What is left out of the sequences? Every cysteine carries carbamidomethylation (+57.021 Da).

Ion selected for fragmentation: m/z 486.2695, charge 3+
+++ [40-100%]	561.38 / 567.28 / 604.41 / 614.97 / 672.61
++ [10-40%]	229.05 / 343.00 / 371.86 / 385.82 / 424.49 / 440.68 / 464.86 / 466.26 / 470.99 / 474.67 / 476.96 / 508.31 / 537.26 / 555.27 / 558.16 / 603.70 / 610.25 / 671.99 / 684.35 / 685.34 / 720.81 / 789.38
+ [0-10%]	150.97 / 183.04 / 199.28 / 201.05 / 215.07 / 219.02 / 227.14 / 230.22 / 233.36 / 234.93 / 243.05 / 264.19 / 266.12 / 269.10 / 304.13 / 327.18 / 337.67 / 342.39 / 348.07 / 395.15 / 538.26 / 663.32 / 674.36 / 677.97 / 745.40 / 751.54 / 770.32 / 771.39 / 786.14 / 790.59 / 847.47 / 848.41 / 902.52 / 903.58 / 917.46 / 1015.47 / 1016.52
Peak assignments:
y1 +K[Label:2H(4)]	150.97
y2 +I	264.19
y6	674.36
y6^2	337.67
y7 +D	789.38
y7^2	395.15
y8 +L	902.52
y9 +L	1015.47
y9^2	508.31
y10^2 +V	558.16
y11^2 +N	614.97
y12^2 +D	672.61
b2 +LD	229.05
b3 +N	343.00
b5 +VL	555.27
y12-18^2	663.32
b5-18	537.26
y8 isotope	903.58
y9 isotope	1016.52
Peptide candidates: {"LDNVLLDSEGHIK[Label:2H(4)]": "almost certain"}
Formula: C63H101[2H]4N17O22 | Error: -0.3 ppm | Share of listed intensity explained: 30% | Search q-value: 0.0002 | Protein match: Protein kinase C iota type (PRKCI, P41743) | Taxon: Homo sapiens | Stretches of unproven order: S8-H11

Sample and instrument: Sample source (organism): Homo sapiens. Conditions of this sample: strain: Flp-In T-REx 293; material: cells; time: 3 h induction. The protein sample was treated with trypsin for digestion. Instrument = LTQ Orbitrap Elite. Fragment m/z values are accurate only to about 0.5.